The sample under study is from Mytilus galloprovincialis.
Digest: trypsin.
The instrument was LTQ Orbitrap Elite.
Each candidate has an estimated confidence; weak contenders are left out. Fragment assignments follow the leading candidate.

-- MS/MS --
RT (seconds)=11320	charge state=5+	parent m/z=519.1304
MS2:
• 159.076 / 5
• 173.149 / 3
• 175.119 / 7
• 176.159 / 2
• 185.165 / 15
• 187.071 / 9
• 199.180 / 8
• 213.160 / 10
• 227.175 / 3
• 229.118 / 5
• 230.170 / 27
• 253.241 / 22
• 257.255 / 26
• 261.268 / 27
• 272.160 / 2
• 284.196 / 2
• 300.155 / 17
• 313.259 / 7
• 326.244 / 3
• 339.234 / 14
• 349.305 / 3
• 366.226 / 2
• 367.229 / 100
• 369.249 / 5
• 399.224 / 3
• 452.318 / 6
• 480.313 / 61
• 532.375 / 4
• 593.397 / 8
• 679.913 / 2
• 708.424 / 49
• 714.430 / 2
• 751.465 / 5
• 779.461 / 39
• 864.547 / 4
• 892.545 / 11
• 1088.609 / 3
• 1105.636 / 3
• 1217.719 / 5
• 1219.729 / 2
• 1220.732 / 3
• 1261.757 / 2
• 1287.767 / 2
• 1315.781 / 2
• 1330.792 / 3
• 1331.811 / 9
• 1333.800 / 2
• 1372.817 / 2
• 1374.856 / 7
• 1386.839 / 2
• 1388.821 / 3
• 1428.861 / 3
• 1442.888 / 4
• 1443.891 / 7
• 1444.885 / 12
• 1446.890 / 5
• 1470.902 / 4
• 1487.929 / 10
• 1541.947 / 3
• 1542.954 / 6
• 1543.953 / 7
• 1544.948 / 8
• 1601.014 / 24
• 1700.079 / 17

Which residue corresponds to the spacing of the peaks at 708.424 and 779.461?
The interval measures 71.037 and matches alanine (A), residue mass 71.037.

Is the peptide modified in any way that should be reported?
Yes, namely a TMT 6/10/11-plex tag on the N-terminus, a TMT 6/10/11-plex tag on K12 and a TMT 6/10/11-plex tag on K15.

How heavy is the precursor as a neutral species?
Neutral mass: 2590.616 Da; formula: (m/z − 1.00728) × 5.

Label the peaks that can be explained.
y1 +R 175.119, y2 +K(tmt) 532.375, y6 1261.757, y7 +I 1374.856, y8 +L 1487.929, y9 +L 1601.014, y10 +V 1700.079, b1 +(tmt)-H 367.229, b2 +L 480.313, b3 +L 593.397, b4 +D 708.424, b5 +A 779.461, b6 +L 892.545, y8-NH3 1470.902, a1 339.234, a2 452.318, a5 751.465, parent+++ 864.547, internal DA-CO 159.076, internal LV-CO 185.165, internal DA 187.071, internal LL-CO 199.180, internal LV 213.160, internal LL 227.175, internal LD 229.118, internal ALV 284.196, internal LDA 300.155, internal LVL 326.244, internal DALV 399.224, internal INK(tmt)E 714.430, cleaved tag 230.170

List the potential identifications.
(tmt)-HLLDALVLLINK(tmt)EEK(tmt)R (confidence 0.99)

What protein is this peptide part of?
Cofilin (MGAL_10B014486, A0A8B6CVU1), residues 28 to 43.